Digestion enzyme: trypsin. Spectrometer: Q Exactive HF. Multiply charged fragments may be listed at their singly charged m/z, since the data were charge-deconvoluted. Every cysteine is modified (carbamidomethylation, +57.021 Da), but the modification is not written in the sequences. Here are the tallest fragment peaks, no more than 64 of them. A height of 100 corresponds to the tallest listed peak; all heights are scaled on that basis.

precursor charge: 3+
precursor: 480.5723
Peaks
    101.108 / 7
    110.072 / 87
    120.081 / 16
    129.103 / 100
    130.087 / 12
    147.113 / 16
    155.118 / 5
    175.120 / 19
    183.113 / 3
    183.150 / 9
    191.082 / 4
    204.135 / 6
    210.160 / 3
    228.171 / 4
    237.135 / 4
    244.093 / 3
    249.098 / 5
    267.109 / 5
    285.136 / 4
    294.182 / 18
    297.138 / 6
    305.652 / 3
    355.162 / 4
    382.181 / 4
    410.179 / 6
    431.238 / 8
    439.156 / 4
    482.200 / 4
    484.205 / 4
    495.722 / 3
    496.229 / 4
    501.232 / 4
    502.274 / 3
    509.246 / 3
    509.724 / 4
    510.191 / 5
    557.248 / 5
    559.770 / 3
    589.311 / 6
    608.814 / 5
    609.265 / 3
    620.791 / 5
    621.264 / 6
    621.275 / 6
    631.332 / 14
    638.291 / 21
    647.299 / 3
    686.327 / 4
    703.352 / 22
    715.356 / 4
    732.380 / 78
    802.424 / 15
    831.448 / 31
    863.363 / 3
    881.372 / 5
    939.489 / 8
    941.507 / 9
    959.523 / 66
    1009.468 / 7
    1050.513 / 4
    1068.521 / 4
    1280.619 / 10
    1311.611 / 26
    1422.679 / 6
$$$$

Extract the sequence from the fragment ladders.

Given a precursor m/z of 480.5723 and a charge of 3+, the neutral mass equals 1438.695 Da.

The y series goes from the C-terminus, and its starting value is water plus a proton (19.018):
y1 147.113: +128.095 = K
y2 294.182: +147.069 = F
y3 431.238: +137.056 = H
y4 502.274: +71.036 = A
y5 589.311: +87.037 = S
y6 703.352: +114.041 = N
y7 802.424: +99.072 = V
y8 939.489: +137.065 = H
y9 1068.521: +129.032 = E
y? 1311.611: +243.090 = possibly D + Q, or E + N, or G + W
Interval from the last y ion to the full peptide (MH+): 128.09 = K

b series, read from the N-terminus, starting from a proton (1.007):
b? 501.232: +500.225 = an open gap
b? 638.291: +137.059 = H
b? 1009.468: +371.177 = an open gap
Last b ion to MH+ minus water: 412.22 = an open gap

These singly charged ions give only part of the sequence: K<gap 243.090>EHVNSAHFK.

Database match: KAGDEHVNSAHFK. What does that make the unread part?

243.090: AGD, 243.086 by calculation
Whole peptide: calculated 1438.695 Da, measured 1438.695.

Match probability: 0.99
Marked peaks:
147.113  y1 +K
294.182  y2 +F
431.238  y3 +H
502.274  y4 +A
589.311  y5 +S
703.352  y6 +N
802.424  y7 +V
939.489  y8 +H
1068.521  y9 +E
620.791  y11^2+ +GD
1311.611  y12 +A
501.232  b5
638.291  b6 +H
1009.468  b10
647.299  b12^2+ +HF
129.103  y1-H2O
130.087  y1-NH3
686.327  y6-NH3
1050.513  y9-H2O
183.113  b2-NH3
355.162  b4-NH3
484.205  b5-NH3
621.264  b6-NH3
496.229  b10-H2O^2+
101.108  a1
237.135  int(HV)
244.093  int(AGD)
249.098  int(EH-H2O)
267.109  int(EH)
285.136  int(HF)
410.179  int(NSAH)
439.156  int(GDEH)
110.072  imm H
120.081  imm F